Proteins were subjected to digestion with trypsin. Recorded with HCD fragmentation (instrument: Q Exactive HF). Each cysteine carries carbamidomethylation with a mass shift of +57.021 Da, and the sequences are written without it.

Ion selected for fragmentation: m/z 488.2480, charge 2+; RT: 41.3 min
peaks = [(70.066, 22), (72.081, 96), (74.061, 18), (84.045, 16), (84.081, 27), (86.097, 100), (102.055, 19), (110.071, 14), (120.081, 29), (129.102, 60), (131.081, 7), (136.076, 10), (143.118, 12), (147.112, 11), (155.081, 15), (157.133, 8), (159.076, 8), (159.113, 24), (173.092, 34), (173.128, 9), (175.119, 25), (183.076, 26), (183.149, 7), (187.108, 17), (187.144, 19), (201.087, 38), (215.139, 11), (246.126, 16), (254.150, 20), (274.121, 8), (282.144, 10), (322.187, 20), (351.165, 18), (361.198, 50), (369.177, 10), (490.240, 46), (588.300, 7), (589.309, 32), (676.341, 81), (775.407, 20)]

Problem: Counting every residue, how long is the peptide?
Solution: 8 residues long.

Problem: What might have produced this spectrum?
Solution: EAVSVEWR [99%]

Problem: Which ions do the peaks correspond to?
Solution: 72.081 is imm. V; 84.045 is imm. E-H2O; 102.055 is a1; 159.113 is VS-CO internal; 173.092 is a2; 175.119 is y1; 183.076 is b2-H2O; 187.108 is VS internal; 201.087 is b2; 282.144 is b3-H2O; 361.198 is y2; 369.177 is b4-H2O; 490.240 is y3; 589.309 is y4; 676.341 is y5; 775.407 is y6

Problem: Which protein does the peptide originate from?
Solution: Obscurin (Obscn, A2AAJ9), residues 4950 to 4957.

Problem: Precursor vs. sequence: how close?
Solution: m/z calculated: 488.2483. Resulting error: -0.7 ppm.